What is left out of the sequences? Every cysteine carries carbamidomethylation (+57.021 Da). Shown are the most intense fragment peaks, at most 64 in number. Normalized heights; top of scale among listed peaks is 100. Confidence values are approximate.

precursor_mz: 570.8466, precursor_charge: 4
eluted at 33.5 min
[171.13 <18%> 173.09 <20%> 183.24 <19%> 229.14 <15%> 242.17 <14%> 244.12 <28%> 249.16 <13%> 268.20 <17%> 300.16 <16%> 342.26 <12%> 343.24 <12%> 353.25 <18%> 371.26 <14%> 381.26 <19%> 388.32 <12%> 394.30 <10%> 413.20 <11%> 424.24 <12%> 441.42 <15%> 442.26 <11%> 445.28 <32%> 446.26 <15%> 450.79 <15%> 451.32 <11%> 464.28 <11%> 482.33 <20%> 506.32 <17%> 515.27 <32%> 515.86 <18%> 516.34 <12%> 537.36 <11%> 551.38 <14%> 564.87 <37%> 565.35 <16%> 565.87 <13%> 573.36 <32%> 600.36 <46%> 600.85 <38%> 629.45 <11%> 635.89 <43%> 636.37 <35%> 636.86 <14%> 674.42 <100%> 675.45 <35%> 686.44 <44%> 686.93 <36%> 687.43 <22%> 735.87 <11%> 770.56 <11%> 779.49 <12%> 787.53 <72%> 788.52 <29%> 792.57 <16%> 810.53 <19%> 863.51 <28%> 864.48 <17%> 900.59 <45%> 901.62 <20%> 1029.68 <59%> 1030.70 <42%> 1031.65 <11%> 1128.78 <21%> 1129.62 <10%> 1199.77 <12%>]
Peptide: IKPLGLTSVTAAVELITKGNVR
Assignment confidence: 99%
Modified residues: none
Formula: C102H182N28O30
Calculated monoisotopic mass: 2279.3577 Da
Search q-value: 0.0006
Protein: Small ribosomal subunit protein uS4c (rps4, P48270)
Precursor neutral mass: 2279.357 Da
Peak identities: 242.17 b(2), 371.26 y(3)-NH3, 388.32 y(3), 394.30 y(7)++, 445.28 y(4), 450.79 y(8)++, 515.27 y(9)++, 564.87 y(10)++, 573.36 y(5), 600.36 y(11)++, 635.89 y(12)++, 674.42 y(6), 675.45 y(6) isotope, 686.44 y(13)++, 735.87 y(14)++, 770.56 y(15)-H2O++ or y(7)-NH3, 779.49 y(15)++, 787.53 y(7), 788.52 y(7) isotope, 792.57 b(8)-H2O, 810.53 b(8), 900.59 y(8), 901.62 y(8) isotope, 1029.68 y(9), 1030.70 y(9) isotope, 1128.78 y(10), 1129.62 y(10) isotope, 1199.77 y(11)

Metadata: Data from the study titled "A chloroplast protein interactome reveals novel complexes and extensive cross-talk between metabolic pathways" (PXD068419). Organism: Chlamydomonas reinhardtii. Recorded for this sample: material: cells; genotype: expressing Venus-3xFLAG-tagged chloroplast protein; treatment: anti-FLAG affinity purification; medium: TP medium, air bubbling, 150 umol photons m-2 s-1 light; extract: FLAG pull-down eluate, in-gel tryptic digest. Digestion enzyme: trypsin. MS instrument: Orbitrap Fusion Lumos. Fragments were measured at unit resolution, so match them within 0.5 m/z.